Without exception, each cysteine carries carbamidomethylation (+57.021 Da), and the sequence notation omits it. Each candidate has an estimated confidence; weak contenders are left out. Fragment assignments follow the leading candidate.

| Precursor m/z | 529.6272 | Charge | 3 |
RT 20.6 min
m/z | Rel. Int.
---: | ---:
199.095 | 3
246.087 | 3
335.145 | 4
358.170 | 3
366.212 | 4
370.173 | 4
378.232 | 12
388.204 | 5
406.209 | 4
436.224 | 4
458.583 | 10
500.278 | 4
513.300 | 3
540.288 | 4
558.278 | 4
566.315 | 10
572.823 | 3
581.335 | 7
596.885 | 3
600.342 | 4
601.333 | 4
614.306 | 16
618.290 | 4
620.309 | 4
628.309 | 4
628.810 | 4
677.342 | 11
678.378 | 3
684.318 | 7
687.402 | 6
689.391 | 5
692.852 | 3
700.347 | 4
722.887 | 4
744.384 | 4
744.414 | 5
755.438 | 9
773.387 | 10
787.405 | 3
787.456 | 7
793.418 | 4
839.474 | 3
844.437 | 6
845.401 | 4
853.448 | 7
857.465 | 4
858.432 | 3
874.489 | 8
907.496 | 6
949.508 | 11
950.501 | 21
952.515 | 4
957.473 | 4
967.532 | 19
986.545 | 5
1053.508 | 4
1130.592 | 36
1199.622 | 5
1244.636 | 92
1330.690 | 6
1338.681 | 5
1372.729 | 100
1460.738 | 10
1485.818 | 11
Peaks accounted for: 370.173 (y3-NH3), 378.232 (y6^2), 406.209 (internal KNY), 500.278 (y4), 581.335 (y5-H2O), 614.306 (y10-NH3^2), 755.438 (y6), 853.448 (y7-NH3), 949.508 (y8-H2O), 950.501 (y8-NH3), 967.532 (y8), 1130.592 (y9), 1244.636 (y10), 1372.729 (y11), 1485.818 (y12)
Top hit: TLKNYPDRVLPDR
Estimated probability: 99%
PTMs: none | Chemical formula: C70H115N21O21 | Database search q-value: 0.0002 | Source protein: Malate synthase A (aceB, P08997) | Protein positions: 286-298

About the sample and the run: The study covers Saccharomyces cerevisiae and Escherichia coli str. K-12 substr. W3110. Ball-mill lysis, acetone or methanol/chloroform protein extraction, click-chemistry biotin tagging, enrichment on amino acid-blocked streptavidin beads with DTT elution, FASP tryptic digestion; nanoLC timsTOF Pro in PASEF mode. The sample: extract: newly synthesised protein eluate (amino acid-blocked streptavidin beads). Enzyme: trypsin. Mass spectrometer: Bruker Daltonics timsTOF series.